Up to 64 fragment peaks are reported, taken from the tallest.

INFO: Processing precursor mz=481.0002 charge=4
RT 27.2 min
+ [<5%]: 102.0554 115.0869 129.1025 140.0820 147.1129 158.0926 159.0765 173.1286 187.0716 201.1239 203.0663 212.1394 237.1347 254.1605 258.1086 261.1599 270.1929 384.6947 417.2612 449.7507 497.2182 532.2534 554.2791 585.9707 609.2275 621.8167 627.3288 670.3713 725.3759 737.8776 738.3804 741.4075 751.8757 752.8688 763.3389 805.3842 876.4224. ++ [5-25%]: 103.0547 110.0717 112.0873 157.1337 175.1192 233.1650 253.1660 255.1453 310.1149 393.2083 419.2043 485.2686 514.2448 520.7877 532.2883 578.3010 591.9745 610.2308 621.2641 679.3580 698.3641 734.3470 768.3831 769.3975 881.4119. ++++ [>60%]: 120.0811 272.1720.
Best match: FLRFDSDAAIPRMEPR
Estimated probability: 99%
Chemical formula: C85H133N25O24S; Precursor error: +2.1 ppm; Explained intensity: 74%; Backbone bonds with an ion: 12 of 15; Protein match: HLA class I histocompatibility antigen, alpha chain F (HLA-F, P30511); Protein's organism: Homo sapiens; Observed mass: 1919.972 Da; Residues the ladder does not order: F4-D5, P11-R12, M13-E14
Fragment ions: 120.0811: Imm-F, 272.1720: y2+, 768.3831: y6-NH3+, 175.1192: y1+, 520.7877: y9++, 485.2686: y8++, 393.2083: y6++, 233.1650: a2+, 881.4119: b7+, 532.2883: int(LRFD), 679.3580: b5+, 514.2448: y4-H2O+, 255.1453: y2-NH3+, 591.9745: y15+++, 419.2043: int(RFD), 112.0873: Imm-R-NH3, 578.3010: y10++, 102.0554: Imm-E, 254.1605: y2-H2O+, 384.6947: y6-NH3++, 449.7507: y7++, 751.8757: b13-H2O++, 417.2612: b3+, 532.2534: y4+, 621.8167: y11++, 752.8688: y13++, 159.0765: int(DA-CO), 258.1086: int(DAA), 554.2791: y14+++, 158.0926: y1-NH3+, 187.0716: int(DA), 203.0663: int(DS), 261.1599: b2+, 270.1929: int(LR)

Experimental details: Sampled organism(s): Homo sapiens. The sample: strain: EBV-transformed B-lymphoblastoid cell line; material: cells; medium: RPMI with 10% fetal calf serum; extract: HLA-DQ bound peptides, anti-DQ affinity purification and acid elution; method: nano-LC C18, Q Exactive data-dependent acquisition, positive mode. The fragmentation method was HCD.